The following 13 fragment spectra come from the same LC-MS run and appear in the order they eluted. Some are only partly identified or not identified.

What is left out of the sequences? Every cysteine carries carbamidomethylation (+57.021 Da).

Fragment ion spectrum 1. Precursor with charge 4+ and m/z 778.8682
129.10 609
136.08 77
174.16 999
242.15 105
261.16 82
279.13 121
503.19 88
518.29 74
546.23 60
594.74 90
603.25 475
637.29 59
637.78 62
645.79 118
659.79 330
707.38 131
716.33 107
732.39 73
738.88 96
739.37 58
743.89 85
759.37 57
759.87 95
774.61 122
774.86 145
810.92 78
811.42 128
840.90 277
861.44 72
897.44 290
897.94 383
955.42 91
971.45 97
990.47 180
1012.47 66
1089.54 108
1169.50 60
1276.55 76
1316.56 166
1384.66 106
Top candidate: VTHDEHGNSNNIIYADELVEEVDKENK selected as M+1
Certainty: high, 90%
Formula: C131H203N37O51 | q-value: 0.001 | From protein: AMP-activated protein kinase glycogen-binding domain-containing protein (CAALFM_C101930WA, A0A1D8PCL8) | Neutral mass: 3111.444 Da (M+1 peak) | Residues whose order the peaks leave open: V1-N10, A15-E17, V22-D23, K24-E25, N26-K27
Peak identities:
y1-H2O+ 129.10
b11++ 603.25
y15++ isotope 897.94
b12++ 659.79
y15++ 897.44
y14++ 840.90
y8+ 990.47
y9+ 1089.54
b13++ 716.33
y13++ isotope 759.87
b17++ 955.42
b11-NH3++ 594.74
y2+ 261.16
immonium Y 136.08
y4+ 518.29
y6+ 732.39
y7+ 861.44
b10++ 546.23
b17+++ 637.29
y13++ 759.37

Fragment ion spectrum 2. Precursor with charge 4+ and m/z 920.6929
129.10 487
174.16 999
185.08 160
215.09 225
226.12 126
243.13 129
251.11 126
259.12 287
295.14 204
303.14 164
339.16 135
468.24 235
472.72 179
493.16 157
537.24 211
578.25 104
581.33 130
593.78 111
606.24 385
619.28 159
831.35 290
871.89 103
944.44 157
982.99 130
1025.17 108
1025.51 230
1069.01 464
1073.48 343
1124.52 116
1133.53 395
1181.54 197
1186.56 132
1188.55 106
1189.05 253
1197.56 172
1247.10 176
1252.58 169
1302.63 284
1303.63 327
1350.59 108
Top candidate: M[+15.9949]SEELPQIEIVQEGDNTTFAKPGDTVTIHYDGK selected as M+1
Certainty: high, 90%
Formula: C159H248N40O58S | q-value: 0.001 | From protein: FK506-binding protein 1 (RBP1, P28870) | Neutral mass: 3678.742 Da (M+1 peak) | Residues whose order the peaks leave open: M1-E4, P6-Q7, G14-D15, N16-K21, P22-I28, H29-K33
Peak identities:
y1-H2O+ 129.10
y20++ 1069.01
y21++ 1133.53
b5+ 606.24
b9+ 1073.48
y24++ 1303.63
b7+ 831.35
y12+ 1302.63
b21++ 1189.05
internal-ELPQ 468.24
y28+++ isotope 1025.51
y23++ 1247.10
y22++ 1197.56
y5+ 619.28
b8+ 944.44
b4+ 493.16
b10+ 1186.56
internal-PQIEI 581.33
y18++ 982.99
internal-EL 243.13
internal-PQ 226.12
y21-H2O++ 1124.52
y28+++ 1025.17
y11-NH3+ 1188.55
a5+ 578.25

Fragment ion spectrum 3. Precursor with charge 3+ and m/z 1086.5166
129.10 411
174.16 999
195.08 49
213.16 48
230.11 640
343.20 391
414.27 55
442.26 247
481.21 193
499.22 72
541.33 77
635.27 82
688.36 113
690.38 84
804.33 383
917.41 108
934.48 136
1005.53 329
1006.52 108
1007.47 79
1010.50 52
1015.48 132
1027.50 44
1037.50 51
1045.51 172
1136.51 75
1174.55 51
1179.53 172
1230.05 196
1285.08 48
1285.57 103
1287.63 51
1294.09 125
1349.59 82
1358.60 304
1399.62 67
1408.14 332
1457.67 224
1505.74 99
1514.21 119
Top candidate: TQIVVEQTSTEQEYDAFLEKLPENECR selected as M+1
Certainty: very high, 99%
Formula: C139H218N36O52S | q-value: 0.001 | From protein: Cofilin (COF1, A0A1D8PMW6) | Neutral mass: 3256.528 Da (M+1 peak) | Residues whose order the peaks leave open: T1-Q2, S9-D15, A16-F17, P22-R27
Peak identities:
b2+ 230.11
b3+ 343.20
y6+ 804.33
y23++ 1408.14
y22++ 1358.60
b4+ 442.26
y24++ 1457.67
y20++ 1230.05
y19++ 1179.53
y8+ 1045.51
y21++ 1294.09
y25++ 1514.21
y7+ 917.41
y21-NH3++ 1285.57
y12+ 1505.74
y22-H2O++ 1349.59
b5+ 541.33
y23-NH3++ 1399.62
a4+ 414.27
y10+ 1287.63
y9+ 1174.55
internal-IV 213.16
y21-H2O++ 1285.08
y8-H2O+ 1027.50

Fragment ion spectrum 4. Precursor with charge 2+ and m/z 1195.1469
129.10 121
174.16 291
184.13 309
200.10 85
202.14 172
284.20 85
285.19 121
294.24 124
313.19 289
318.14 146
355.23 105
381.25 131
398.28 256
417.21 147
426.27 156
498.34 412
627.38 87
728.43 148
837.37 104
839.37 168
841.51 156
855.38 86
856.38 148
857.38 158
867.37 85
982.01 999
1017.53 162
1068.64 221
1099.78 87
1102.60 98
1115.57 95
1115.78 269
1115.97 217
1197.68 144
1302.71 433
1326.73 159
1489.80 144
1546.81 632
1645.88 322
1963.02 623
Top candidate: LLGAAPGYVGYEEGGILTEPLIR selected as M+1
Certainty: very high, 99%
Formula: C110H174N26O33 | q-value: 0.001 | From protein: Chaperone ATPase (HSP104, A0A1D8PTP9) | Neutral mass: 2388.279 Da (M+1 peak) | Residues whose order the peaks leave open: L1-G3, P6-Y8, G14-I16, P20-R23
Peak identities:
y18++ 982.01
y14+ 1546.81
y18+ 1963.02
y4+ 498.34
y15+ 1645.88
internal-LGAA 313.19
a5+ 398.28
y10+ 1068.64
y19++ 1017.53
y12+ 1326.73
y7+ 841.51
b5+ 426.27
y6+ 728.43
internal-PGYV 417.21
internal-PGY 318.14
y13+ 1489.80
y11+ 1197.68
b4+ 355.23
y5+ 627.38
b3+ 284.20
internal-GAA 200.10

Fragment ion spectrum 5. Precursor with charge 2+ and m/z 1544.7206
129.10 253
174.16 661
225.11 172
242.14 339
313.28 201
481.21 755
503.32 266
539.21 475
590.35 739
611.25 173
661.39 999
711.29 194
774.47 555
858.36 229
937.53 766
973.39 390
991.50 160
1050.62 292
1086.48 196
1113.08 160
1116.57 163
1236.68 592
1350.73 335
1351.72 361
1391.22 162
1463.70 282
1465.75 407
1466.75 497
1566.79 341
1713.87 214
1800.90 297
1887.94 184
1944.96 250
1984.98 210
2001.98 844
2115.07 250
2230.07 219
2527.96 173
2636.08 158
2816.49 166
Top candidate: SSTSFSNFDIGGSSFTNN[+0.9840]GEIYLASSGLVK selected as M+1
Certainty: moderate, 65%
Close rivals: SSTSFSNFDIGGSSFTN[+0.9840]NGEIYLASSGLVK selected as M+1 [very low, 25%]
From protein: Hyphally regulated cell wall protein 1 (HYR1, Q5AL03) | Neutral mass: 3087.427 Da (M+1 peak)
Peak identities for the leading candidate:
y7+ 661.39
y20+ 2001.98
y9+ 937.53
y6+ 590.35
y12+ 1236.68
y8+ 774.47
y14+ isotope 1466.75
y14+ 1465.75
b9+ 973.39
y13+ 1351.72
y15+ 1566.79
y17+ 1800.90
y10+ 1050.62
y5+ 503.32
y1-H2O+ 129.10
y19+ 1944.96
y21+ 2115.07
b8+ 858.36
y22+ 2230.07
y16+ 1713.87
y20-NH3+ 1984.98
b10+ 1086.48
b7+ 711.29
y18+ 1887.94

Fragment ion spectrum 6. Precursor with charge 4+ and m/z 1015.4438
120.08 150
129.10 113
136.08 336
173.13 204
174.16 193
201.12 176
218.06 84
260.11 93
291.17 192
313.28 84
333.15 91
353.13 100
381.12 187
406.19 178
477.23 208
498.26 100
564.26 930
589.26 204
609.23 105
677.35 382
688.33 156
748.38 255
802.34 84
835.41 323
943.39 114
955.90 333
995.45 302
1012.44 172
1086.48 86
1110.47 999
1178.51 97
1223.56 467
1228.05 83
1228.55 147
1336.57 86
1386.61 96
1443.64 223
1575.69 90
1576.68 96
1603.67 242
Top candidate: SLECVVADDVDKEDYGDLFGQVCGYIDCSAISADGSK selected as M+1
Certainty: very high, 98%
Formula: C170H261N43O66S3 | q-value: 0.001 | From protein: pH-responsive protein 1 (PHR1, P43076) | Neutral mass: 4057.746 Da (M+1 peak) | Residues whose order the peaks leave open: S1-L2, E3-V5, A7-D14, Y15-D17, F19-Q21, G35-K37
Peak identities:
y11+ 1110.47
y6+ 564.26
y12+ 1223.56
y7+ 677.35
immonium Y 136.08
b17++ 955.90
y9+ 835.41
y10+ 995.45
y8+ 748.38
y15+ 1603.67
y14+ 1443.64
y5+ 477.23
b5+ 589.26
a2+ 173.13
y3+ 291.17
internal-CGY 381.12
y4+ 406.19
b2+ 201.12
b18++ 1012.44
b6+ 688.33
immonium F 120.08
b22++ isotope 1228.55
y1-H2O+ 129.10
b21++ 1178.51
b14+ isotope 1576.68
y13+ 1386.61
internal-CV 260.11
internal-FGQ 333.15
b14+ 1575.69
b24++ 1336.57
internal-CG 218.06
y15++ 802.34
b22++ 1228.05

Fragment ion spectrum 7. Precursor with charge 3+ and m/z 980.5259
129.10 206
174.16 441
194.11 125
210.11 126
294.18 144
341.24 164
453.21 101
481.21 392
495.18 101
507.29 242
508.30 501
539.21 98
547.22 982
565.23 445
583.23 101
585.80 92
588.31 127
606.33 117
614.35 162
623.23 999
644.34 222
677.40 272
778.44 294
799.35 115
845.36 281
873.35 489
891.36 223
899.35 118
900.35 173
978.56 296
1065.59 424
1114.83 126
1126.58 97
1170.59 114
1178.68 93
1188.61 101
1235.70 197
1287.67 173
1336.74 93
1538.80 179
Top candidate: TGLTAGITSAESVVISDTGLSSLTGINVFK selected as M+1
Certainty: high, 90%
Formula: C128H216N32O46 | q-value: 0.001 | From protein: Ecm33p (ECM33, A0A1D8PCY4) | Neutral mass: 2938.556 Da (M+1 peak) | Residues whose order the peaks leave open: T1-I7, T8-V13, S16-D17, S22-L23, G25-I26, N27-V28, F29-K30
Peak identities:
y4+ isotope 508.30
y10+ 1065.59
y9+ 978.56
y7+ 778.44
y6+ 677.40
y4+ 507.29
y1-H2O+ 129.10
y12+ 1235.70
y15+ 1538.80
b14+ 1287.67
b7+ 614.35
y2+ 294.18
b13-H2O+ 1170.59
b13+ 1188.61
y11+ 1178.68
y13+ 1336.74

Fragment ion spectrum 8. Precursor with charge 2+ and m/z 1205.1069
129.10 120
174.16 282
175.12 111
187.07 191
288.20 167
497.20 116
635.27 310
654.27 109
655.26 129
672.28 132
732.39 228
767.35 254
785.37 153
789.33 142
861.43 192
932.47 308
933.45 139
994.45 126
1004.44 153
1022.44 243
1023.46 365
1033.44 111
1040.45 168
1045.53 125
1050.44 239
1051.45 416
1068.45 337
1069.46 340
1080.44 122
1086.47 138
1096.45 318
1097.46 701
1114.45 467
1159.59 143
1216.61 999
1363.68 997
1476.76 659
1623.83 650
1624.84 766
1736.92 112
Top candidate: EIGEENIFLFGNLAESVEEIR selected as M+1
Certainty: very high, 99%
Formula: C107H166N26O37 | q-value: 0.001 | From protein: Alpha-1,4 glucan phosphorylase (GPH1, A0A1D8PQQ3) | Neutral mass: 2408.199 Da (M+1 peak) | Residues whose order the peaks leave open: E1-N6, F8-L9, N12-L13, S16-E19
Peak identities:
y11+ 1216.61
y12+ 1363.68
y14+ isotope 1624.84
y14+ 1623.83
y8+ 932.47
b7-H2O+ 767.35
y6+ 732.39
y7+ 861.43
internal-GE 187.07
y2+ 288.20
b7+ 785.37
y10+ 1159.59
b6+ 672.28
b6-NH3+ 655.26
y15+ 1736.92
y1+ 175.12
b6-H2O+ 654.27

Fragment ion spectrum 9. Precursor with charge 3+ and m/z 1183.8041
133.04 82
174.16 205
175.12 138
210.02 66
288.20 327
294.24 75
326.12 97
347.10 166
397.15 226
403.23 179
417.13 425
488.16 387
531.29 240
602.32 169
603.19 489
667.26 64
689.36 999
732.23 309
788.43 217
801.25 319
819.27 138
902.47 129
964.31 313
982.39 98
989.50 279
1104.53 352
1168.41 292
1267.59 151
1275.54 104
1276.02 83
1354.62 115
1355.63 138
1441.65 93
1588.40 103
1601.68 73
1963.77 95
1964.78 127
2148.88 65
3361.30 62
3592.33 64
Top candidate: CLCADESYWSELASCDCSSYDSNVSAQDLR selected as M+1
Certainty: very high, 99%
Formula: C143H214N40O58S4 | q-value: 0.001 | From protein: Induced during hyphae development protein 1 (IHD1, Q5A8I8) | Neutral mass: 3548.390 Da (M+1 peak) | Residues whose order the peaks leave open: C1-Y8, W9-A13, S14-D16
Peak identities:
y6+ 689.36
y10+ 1104.53
y2+ 288.20
y9+ 989.50
y4+ 531.29
y7+ 788.43
y3+ 403.23
y5+ 602.32
internal-CAD 347.10
y11+ 1267.59
y1+ 175.12
y12+ isotope 1355.63
y8+ 902.47
y17+ isotope 1964.78
y12+ 1354.62
y22++ 1275.54
y17++ 982.39
y17+ 1963.77
y13+ 1441.65
a1+ 133.04
y14+ 1601.68

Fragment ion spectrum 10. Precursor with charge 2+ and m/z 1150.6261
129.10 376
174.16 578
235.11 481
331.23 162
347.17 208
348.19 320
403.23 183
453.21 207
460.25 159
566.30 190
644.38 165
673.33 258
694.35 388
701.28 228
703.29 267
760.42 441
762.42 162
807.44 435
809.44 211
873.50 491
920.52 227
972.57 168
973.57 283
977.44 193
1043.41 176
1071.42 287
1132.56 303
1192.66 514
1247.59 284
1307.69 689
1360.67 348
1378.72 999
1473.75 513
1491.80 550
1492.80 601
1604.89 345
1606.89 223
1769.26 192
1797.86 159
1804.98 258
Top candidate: YAIFAQLLADGYVISDQVIAK selected as M+2
Certainty: very high, 99%
Formula: C108H168N24O31 | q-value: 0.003 | From protein: RRM domain-containing protein (CAALFM_C504470CA, Q5AK88) | Neutral mass: 2299.238 Da (M+2 peak) | Residues whose order the peaks leave open: Y1-A2, F4-A5, G11-Y12, S15-V18, I19-K21
Peak identities:
y13+ 1378.72
y12+ 1307.69
y14+ isotope 1492.80
y14+ 1491.80
y11+ 1192.66
y8+ 873.50
b2+ 235.11
y7+ 760.42
b7+ 807.44
b6+ 694.35
y1-H2O+ 129.10
y15+ 1604.89
b3+ 348.19
y9+ isotope 973.57
b8+ 920.52
internal-FAQ 347.17
b5+ 566.30
internal-AIFA 403.23
y9+ 972.57
y3+ 331.23
internal-IFAQ 460.25

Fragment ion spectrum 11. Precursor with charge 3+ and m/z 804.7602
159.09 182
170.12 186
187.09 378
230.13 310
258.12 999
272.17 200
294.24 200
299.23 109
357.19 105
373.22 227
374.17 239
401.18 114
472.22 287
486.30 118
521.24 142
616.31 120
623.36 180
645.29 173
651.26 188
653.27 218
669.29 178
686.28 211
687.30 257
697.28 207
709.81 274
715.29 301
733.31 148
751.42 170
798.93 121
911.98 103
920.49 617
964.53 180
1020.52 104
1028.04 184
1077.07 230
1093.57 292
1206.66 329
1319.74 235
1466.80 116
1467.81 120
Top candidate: AWVDVPFEFIIENVQHLTPR selected as M+2
Certainty: very high, 99%
Formula: C114H168N28O30 | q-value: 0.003 | From protein: NADPH--cytochrome P450 reductase (NCP1, A0A1D8PLR7) | Neutral mass: 2411.259 Da (M+2 peak) | Residues whose order the peaks leave open: A1-W2, P6-E8, N13-V14, P19-R20
Peak identities:
b2+ 258.12
y15++ 920.49
y10+ 1206.66
a2+ 230.13
y9+ 1093.57
b4+ 472.22
internal-PFE 374.17
y11+ 1319.74
y18++ 1077.07
y3+ 373.22
y2+ 272.17
immonium W 159.09
y5+ 623.36
y8+ 964.53
y6+ 751.42
internal-PFEF 521.24
y12+ isotope 1467.81
y4+ 486.30
y12+ 1466.80
internal-WVD 401.18
b3+ 357.19
y15-NH3++ 911.98

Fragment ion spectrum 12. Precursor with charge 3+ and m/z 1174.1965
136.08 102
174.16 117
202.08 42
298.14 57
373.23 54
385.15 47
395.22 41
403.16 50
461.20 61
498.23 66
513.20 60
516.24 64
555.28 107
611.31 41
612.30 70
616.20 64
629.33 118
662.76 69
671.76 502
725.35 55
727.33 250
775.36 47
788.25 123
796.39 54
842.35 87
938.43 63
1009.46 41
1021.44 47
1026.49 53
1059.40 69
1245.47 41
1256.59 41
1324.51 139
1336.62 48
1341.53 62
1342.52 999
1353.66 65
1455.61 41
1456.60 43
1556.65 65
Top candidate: NSNSLIYYALDVYAYDVTIPGEGCN[+0.9840]GDGTSYK
Certainty: high, 90%
Formula: C155H226N36O56S | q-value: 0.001 | From protein: pH-regulated antigen PRA1 (PRA1, P87020) | Neutral mass: 3519.568 Da | Residues whose order the peaks leave open: N1-S2, N3-S4, Y7-A9, L10-V12, Y13-V17, G21-E22, G23-C24, G26-D27, G28-K32
Peak identities:
y13+ 1342.52
y13++ 671.76
y7+ 727.33
y13-H2O+ 1324.51
b6+ 629.33
y5+ 555.28
immonium Y 136.08
y8+ 842.35
b6-NH3+ 612.30
y13-H2O++ 662.76
y10+ 1059.40
b5-H2O+ 498.23
y15+ 1556.65
b12+ 1353.66
internal-PGEGCN[+0.9840] 616.20
b5+ 516.24
b8-NH3+ 938.43
internal-YAYD 513.20
b9+ 1026.49
b4+ 403.16
b7-NH3+ 775.36
b4-H2O+ 385.15
y14+ isotope 1456.60
b2+ 202.08
y12+ 1245.47
b9-NH3+ 1009.46
b6-H2O+ 611.31
y14+ 1455.61

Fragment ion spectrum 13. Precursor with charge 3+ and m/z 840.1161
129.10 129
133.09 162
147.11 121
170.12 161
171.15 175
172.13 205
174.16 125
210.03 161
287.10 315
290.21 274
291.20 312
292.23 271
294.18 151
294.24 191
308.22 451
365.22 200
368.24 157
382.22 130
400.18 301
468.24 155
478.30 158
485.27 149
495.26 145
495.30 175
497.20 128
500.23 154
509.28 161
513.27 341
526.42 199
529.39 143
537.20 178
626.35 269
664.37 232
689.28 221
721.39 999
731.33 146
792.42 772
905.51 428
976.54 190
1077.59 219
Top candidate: GNDLLIEQEIELATALAGGEIAFK selected as M+3
Certainty: very high, 98%
Formula: C112H183N27O38 | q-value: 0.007 | From protein: Type I HSP40 co-chaperone (YDJ1, A0A1D8PSQ3) | Neutral mass: 2517.326 Da (M+3 peak) | Residues whose order the peaks leave open: G1-D3, E7-A13, G19-E20
Peak identities:
y7+ 721.39
y8+ 792.42
y9+ 905.51
b5+ 513.27
b3+ 287.10
b4+ 400.18
b6+ 626.35
y6+ 664.37
y11+ 1077.59
y3+ 365.22
y10+ 976.54
y4+ 478.30
internal-IEQE 500.23
y2+ 294.18
a5+ 485.27
b5-H2O+ 495.26
y1-H2O+ 129.10
y1+ 147.11

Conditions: organism=Candida albicans. Peptides were produced with trypsin as the protease. Instrument for these spectra: Q Exactive HF.